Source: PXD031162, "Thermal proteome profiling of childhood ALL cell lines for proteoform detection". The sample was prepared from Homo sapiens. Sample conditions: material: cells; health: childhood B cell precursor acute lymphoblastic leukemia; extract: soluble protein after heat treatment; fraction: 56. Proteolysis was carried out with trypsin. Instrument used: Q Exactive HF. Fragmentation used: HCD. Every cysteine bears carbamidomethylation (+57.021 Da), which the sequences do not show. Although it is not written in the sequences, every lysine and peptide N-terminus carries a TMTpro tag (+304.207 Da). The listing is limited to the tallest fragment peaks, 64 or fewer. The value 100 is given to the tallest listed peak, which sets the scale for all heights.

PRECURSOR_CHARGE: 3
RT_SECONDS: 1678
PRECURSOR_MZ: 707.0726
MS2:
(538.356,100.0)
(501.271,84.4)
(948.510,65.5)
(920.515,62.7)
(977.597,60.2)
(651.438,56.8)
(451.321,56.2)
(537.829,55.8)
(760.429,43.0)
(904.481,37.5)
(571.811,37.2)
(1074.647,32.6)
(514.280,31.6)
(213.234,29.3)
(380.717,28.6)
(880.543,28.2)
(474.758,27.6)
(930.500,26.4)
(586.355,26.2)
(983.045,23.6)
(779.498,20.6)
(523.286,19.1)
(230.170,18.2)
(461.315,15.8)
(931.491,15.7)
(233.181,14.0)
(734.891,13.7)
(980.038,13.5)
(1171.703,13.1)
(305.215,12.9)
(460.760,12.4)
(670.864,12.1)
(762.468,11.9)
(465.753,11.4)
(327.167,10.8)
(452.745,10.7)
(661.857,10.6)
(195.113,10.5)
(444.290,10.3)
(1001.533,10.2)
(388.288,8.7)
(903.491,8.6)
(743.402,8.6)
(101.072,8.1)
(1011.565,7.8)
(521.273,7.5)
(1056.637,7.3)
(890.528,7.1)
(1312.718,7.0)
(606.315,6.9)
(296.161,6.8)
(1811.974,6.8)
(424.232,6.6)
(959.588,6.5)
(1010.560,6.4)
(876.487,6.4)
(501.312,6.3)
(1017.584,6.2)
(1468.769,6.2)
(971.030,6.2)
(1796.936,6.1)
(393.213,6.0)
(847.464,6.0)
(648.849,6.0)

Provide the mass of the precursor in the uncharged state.
The calculation (m/z − 1.00728) × 3 returns 2118.196 Da.

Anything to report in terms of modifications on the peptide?
Yes, deamidation on N4.

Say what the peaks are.
451.321 y1 +K
538.356 y2 +S
651.438 y3 +L
779.498 y4 +Q
880.543 y5 +T
977.597 y6 +P
1074.647 y7 +P
537.829 y7++
1171.703 y8 +P
586.355 y8++
461.315 b1 +R
760.429 b4 +PSN(deam)
380.717 b4++
847.464 b5 +S
424.232 b5++
948.510 b6 +T
474.758 b6++
523.286 b7++ +P
571.811 b8++ +P
670.864 b10++ +PT
1468.769 b11 +Q
734.891 b11++
762.468 y4-NH3
959.588 y6-H2O
1056.637 y7-H2O
743.402 b4-NH3
930.500 b6-H2O
931.491 b6-NH3
465.753 b6-H2O++
514.280 b7-H2O++
661.857 b10-H2O++
920.515 a6
195.113 int(PP)
296.161 int(TPP)
327.167 int(PTQ)
393.213 int(TPPP)
521.273 int(PPPTQ)
101.072 immonium Q
305.215 intact tag

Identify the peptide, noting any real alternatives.
RPSN(deam)STPPPTQLSK [95%]

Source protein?
Serine/threonine-protein phosphatase 2A 56 kDa regulatory subunit delta isoform (PPP2R5D, Q14738), residues 58 to 71.